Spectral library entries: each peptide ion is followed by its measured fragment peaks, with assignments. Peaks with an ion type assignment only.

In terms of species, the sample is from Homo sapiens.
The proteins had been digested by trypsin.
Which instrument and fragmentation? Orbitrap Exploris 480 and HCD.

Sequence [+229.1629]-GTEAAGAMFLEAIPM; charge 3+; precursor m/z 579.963
mz[120.081]=94 = immonium F
mz[150.058]=3 = y1
mz[201.087]=4 = int. EA
mz[230.170]=6 = tag ion
mz[233.165]=11 = int. FL-CO
mz[243.133]=18 = int. LE
mz[247.111]=100 = y2
mz[251.119]=3 = int. MF-CO
mz[261.160]=10 = int. FL
mz[279.115]=2 = int. MF
mz[314.171]=8 = int. LEA
mz[388.240]=4 = b2
mz[390.202]=7 = int. FLE
mz[517.279]=13 = b3
mz[560.327]=2 = a4
mz[588.318]=23 = b4
mz[659.358]=7 = b5
mz[716.377]=34 = b6
mz[759.421]=5 = a7
mz[787.414]=47 = b7
mz[918.456]=14 = b8
Conf.: near certain